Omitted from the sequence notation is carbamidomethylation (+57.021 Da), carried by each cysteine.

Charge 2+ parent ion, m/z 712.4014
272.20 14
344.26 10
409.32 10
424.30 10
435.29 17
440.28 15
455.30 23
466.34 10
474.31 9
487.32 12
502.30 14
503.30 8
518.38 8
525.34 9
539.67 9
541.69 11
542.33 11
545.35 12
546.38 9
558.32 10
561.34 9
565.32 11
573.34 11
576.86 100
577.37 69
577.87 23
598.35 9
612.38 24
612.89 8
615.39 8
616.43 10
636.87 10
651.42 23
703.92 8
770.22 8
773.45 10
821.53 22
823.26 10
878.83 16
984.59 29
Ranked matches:
  SIAPAYGIPVVLHS 90%
Modifications: none
Elemental formula: C67H106N16O18
Precursor error: +0.8 ppm
Explained intensity: 40%
Order not fixed by the main ion series: S1-I2, P4-A5, G7-I8, P9-V10, V11-S14
Peak labels: 455.30: y4, 651.42: y6, 821.53: y8, 984.59: y9, 576.86: y11²⁺, 612.38: y12²⁺, 272.20: b3, 440.28: b5, 773.45: b8

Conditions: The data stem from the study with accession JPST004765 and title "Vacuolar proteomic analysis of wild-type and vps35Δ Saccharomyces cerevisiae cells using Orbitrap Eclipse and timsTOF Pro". Source organism: Saccharomyces cerevisiae. The sample: strain: BY4741; material: isolated vacuoles; genotype: wild type; time: stationary phase. Digestion of the proteins employed trypsin. Fragment tolerance: 0.5 m/z.